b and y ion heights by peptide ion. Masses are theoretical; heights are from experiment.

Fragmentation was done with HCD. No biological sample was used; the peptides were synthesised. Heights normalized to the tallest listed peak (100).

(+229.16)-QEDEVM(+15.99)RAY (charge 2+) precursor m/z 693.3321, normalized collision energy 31
182.081 : 6 y1
253.118 : 9 y2
358.229 : 21 b1
409.219 : 9 y3
487.271 : 22 b2
556.255 : 2 y4
567.277 : 36 b7 2+
602.298 : 100 b3
602.795 : 20 b8 2+
655.323 : 15 y5
731.341 : 61 b4
784.366 : 37 y6
830.409 : 56 b5
899.393 : 9 y7
977.445 : 11 b6
1028.435 : 10 y8

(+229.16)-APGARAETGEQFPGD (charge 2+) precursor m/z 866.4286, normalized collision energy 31
191.066 : 1 y2
288.119 : 93 y3
301.207 : 49 b1
435.187 : 18 y4
441.753 : 4 b7 2+
492.277 : 1 b8 2+
520.788 : 2 b9 2+
526.319 : 1 b4
563.246 : 2 y5
585.309 : 19 b10 2+
649.339 : 62 b11 2+
682.420 : 2 b5
716.329 : 3 y14 2+
722.873 : 100 b12 2+
771.399 : 11 b13 2+
799.910 : 16 b14 2+
882.500 : 3 b7
1040.569 : 1 b9
1169.611 : 6 b10
1297.670 : 9 b11
1431.650 : 19 y14
1444.738 : 16 b12

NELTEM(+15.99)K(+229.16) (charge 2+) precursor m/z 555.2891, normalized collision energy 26
244.093 : 73 b2
357.177 : 42 b3
376.276 : 24 y1
377.204 : 9 y4 2+
433.746 : 45 y5 2+
458.225 : 16 b4
498.268 : 7 y6 2+
523.311 : 40 y2
652.354 : 46 y3
753.401 : 100 y4
866.485 : 31 y5

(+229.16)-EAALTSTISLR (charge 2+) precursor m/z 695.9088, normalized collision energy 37
175.119 : 100 y1
288.203 : 13 y2
359.213 : 84 b1
375.235 : 12 y3
430.250 : 41 b2
488.319 : 8 y4
501.287 : 62 b3
589.367 : 7 y5
614.371 : 59 b4
676.399 : 16 y6
715.419 : 39 b5
777.446 : 33 y7
802.451 : 30 b6
890.531 : 26 y8
903.498 : 43 b7
961.568 : 40 y9
1016.583 : 13 b8
1032.605 : 88 y10
1103.615 : 20 b9

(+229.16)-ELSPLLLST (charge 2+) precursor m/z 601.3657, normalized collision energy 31
120.066 : 3 y1
207.098 : 8 y2
359.213 : 2 b1
472.297 : 4 b2
559.329 : 16 b3
769.466 : 100 b5
882.550 : 94 b6
995.634 : 22 b7

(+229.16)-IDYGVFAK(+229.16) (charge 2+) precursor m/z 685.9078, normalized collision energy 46
343.254 : 27 b1
376.276 : 30 y1
447.313 : 21 y2
458.281 : 100 b2
594.381 : 19 y3
621.345 : 21 b3
678.366 : 52 b4
693.450 : 3 y4
750.471 : 8 y5
777.434 : 14 b5
913.534 : 3 y6
924.503 : 4 b6
1028.561 : 1 y7

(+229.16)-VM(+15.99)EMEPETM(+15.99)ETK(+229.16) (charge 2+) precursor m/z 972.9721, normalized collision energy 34
329.239 : 100 b1
376.276 : 68 y1
476.274 : 16 b2
477.323 : 63 y2
605.317 : 26 b3
606.366 : 26 y3
736.357 : 21 b4
753.401 : 5 y4
854.449 : 11 y5
865.400 : 63 b5
1080.544 : 32 y7
1091.495 : 11 b7
1209.587 : 5 y8
1340.628 : 5 y9

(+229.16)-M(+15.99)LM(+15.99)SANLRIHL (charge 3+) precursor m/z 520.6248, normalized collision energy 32
132.102 : 28 y1
269.161 : 38 y2
326.219 : 7 y5 2+
377.206 : 36 b1
382.245 : 7 y3
383.240 : 9 y6 2+
418.759 : 13 y7 2+
462.275 : 14 y8 2+
490.290 : 79 b2
538.346 : 24 y4
589.815 : 67 b8 2+
637.325 : 14 b3
646.357 : 85 b9 2+
651.430 : 29 y5
714.886 : 54 b10 2+
724.357 : 27 b4
765.473 : 100 y6
795.394 : 6 b5
836.510 : 22 y7
923.542 : 25 y8